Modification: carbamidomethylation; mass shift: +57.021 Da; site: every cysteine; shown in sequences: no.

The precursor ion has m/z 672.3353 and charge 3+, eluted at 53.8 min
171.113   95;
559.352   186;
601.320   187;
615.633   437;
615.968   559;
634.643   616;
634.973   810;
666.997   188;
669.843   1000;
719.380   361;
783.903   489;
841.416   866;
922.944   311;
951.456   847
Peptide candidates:
  LGYDEVHNARGEDGKNIK, probability 90%
Elemental formula: C85H135N27O30
Cleavages seen: 8 of 17
From protein: Outer membrane porin F (oprF, Q88L46)
Species: Pseudomonas putida
Measured neutral mass: 2013.984 Da
Identified fragments:
171.113   95 = b2;
559.352   186 = y5;
601.320   187 = y11^2;
615.633   437 = y16^3;
615.968   559 = y16^3 13C;
634.643   616 = y17^3;
634.973   810 = y17^3 13C;
666.997   188 = unknown;
669.843   1000 = y12^2;
719.380   361 = y13^2;
783.903   489 = y14^2;
841.416   866 = y15^2;
922.944   311 = y16^2;
951.456   847 = y17^2

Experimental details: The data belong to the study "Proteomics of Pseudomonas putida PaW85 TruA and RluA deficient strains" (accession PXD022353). Sample species: Pseudomonas putida KT2440. Sample details: strain: PaW85 (KT2440 isogenic); material: whole cells; genotype: wild type; medium: M9 glucose + casamino acids; time: mid-log phase. The proteins had been digested by trypsin. Spectra from LTQ Orbitrap XL.